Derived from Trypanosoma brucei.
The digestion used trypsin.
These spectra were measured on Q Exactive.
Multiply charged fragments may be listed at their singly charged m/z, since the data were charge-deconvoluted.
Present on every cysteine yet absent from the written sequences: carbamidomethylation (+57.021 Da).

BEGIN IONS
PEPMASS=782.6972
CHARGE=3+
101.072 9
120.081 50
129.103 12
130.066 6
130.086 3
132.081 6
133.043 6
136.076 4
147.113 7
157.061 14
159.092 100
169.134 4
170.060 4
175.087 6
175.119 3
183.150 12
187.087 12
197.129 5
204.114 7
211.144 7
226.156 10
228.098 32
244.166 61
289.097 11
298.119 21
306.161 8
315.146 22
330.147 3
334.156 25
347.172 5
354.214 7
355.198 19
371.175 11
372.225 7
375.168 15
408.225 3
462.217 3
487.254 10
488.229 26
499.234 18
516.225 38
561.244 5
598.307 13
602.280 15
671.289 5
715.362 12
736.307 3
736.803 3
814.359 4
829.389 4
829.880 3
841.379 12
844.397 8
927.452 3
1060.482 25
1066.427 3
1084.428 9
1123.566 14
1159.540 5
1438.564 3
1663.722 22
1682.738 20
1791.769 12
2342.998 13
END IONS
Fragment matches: 147.113 y1 +K; 244.166 y2 +P; 372.225 y3 +Q; 487.254 y4 +D; 602.280 y5 +D; 715.362 y6 +L; 1060.482 y9 +SEE; 1159.540 y10 +V; 829.389 y14(2+); 157.061 b1 +[Formyl]-Q; 228.098 b2 +A; 375.168 b3 +F; 561.244 b4 +W; 129.103 y1-H2O; 130.086 y1-NH3; 226.156 y2-H2O; 354.214 y3-H2O; 355.198 y3-NH3; 671.289 b5-H2O; 347.172 a3; 183.150 internal-PL-CO; 211.144 internal-PL; 289.097 internal-CQ; 306.161 internal-FW-CO; 315.146 internal-WQ; 334.156 internal-FW; 371.175 internal-PLC; 462.217 internal-FWQ; 499.234 internal-QPLC; 598.307 internal-PLCQV; 101.072 Imm-Q; 120.081 Imm-F; 133.043 Imm-C(cam); 159.092 Imm-W
Interpretation: [Formyl]-QAFWQPLCQVSEELDDQPK
Conf.: 0.90
Modified residues: formylation on the N-terminus
Elemental formula: C103H152N26O35S
Calculated monoisotopic mass: 2345.0634 Da
Share of listed intensity explained: 67%
Bonds covered: 13 of 18
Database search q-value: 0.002
Protein: Variant surface glycoprotein MITAT 1.2 (P26332)
Position in protein: 34-52
Observed mass: 2345.070 Da
Order not shown by the fragments: P6-Q9, S11-E13